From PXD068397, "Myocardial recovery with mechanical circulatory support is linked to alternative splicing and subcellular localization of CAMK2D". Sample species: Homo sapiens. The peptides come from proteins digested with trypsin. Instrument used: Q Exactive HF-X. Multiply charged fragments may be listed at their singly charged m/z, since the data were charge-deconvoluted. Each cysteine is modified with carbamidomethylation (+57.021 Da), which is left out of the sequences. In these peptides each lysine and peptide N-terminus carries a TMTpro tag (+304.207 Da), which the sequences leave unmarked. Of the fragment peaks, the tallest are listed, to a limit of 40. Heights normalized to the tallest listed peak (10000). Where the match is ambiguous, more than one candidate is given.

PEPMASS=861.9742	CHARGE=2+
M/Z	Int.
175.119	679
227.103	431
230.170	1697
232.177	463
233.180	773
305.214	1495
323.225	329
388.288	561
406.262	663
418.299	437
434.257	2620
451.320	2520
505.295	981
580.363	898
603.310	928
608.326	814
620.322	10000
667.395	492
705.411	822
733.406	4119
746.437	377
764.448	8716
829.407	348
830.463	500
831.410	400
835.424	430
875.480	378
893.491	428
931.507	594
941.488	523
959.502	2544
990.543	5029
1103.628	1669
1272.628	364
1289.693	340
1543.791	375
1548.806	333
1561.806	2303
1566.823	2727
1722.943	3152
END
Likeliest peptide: EADLPEPSEK [99%]
Modifications: only the fixed ones; Elemental formula: C63[13C]14H125N13[15N]4O26; Theoretical neutral mass: 1721.9333 Da; Mass error: +0.3 ppm; Matched intensity: 79%; Bond coverage: 9 of 9; Protein's organism: Homo sapiens; Precursor neutral mass: 1721.934 Da; Stretches of unproven order: none
Annotated peaks: 451.320 (y1); 580.363 (y2); 667.395 (y3); 764.448 (y4); 893.491 (y5); 990.543 (y6); 1103.628 (y7); 1289.693 (y9); 434.257 (b1); 505.295 (b2); 620.322 (b3); 733.406 (b4); 830.463 (b5); 959.502 (b6); 1272.628 (b9); 746.437 (y4-H2O); 875.480 (y5-H2O); 941.488 (b6-H2O); 406.262 (a1); 705.411 (a4); 931.507 (a6); 1722.943 (p); 227.103 (int PE); 305.214 (intact tag)